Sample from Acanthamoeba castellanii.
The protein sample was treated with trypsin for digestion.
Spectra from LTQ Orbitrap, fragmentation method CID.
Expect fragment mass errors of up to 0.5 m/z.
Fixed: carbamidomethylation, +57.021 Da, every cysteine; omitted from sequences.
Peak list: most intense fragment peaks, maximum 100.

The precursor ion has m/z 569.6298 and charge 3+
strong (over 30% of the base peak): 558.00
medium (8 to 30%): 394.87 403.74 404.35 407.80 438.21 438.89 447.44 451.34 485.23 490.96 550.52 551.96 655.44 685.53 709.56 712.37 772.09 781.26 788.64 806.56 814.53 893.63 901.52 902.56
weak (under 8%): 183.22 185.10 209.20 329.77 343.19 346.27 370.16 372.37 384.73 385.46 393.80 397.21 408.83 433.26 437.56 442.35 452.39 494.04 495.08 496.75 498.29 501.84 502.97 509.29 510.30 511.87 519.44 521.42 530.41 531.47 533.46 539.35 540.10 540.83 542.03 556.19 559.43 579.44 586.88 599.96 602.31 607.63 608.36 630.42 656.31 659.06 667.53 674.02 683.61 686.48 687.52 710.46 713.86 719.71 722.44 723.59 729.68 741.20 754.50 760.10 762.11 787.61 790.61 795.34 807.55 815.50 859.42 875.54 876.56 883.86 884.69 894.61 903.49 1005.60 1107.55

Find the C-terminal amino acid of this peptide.
Residue: lysine (K).

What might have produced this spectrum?
AHYLSIESPTSFQVK
How sure: 99%

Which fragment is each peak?
209.20	b(2)
372.37	b(3)
394.87	y(7)-H2O++
403.74	y(7)++
407.80	b(7)++
447.44	y(8)++
451.34	b(8)++
485.23	b(4)
490.96	b(9)-H2O++
511.87	y(9)++
521.42	y(4)
550.52	b(10)++
608.36	y(5)
685.53	b(6)
686.48	b(6) isotope
709.56	y(6)
710.46	y(6) isotope
772.09	b(14)-H2O++
781.26	b(14)++
806.56	y(7)
807.55	y(7) isotope
814.53	b(7)
815.50	b(7) isotope
893.63	y(8)
894.61	y(8) isotope
901.52	b(8)
902.56	b(8) isotope

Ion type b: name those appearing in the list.
b2, b3, b4, b6, b7, b8, b10 and b14.

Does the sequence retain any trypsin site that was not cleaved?
The peptide contains none.

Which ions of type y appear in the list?
y4, y5, y6, y7, y8 and y9.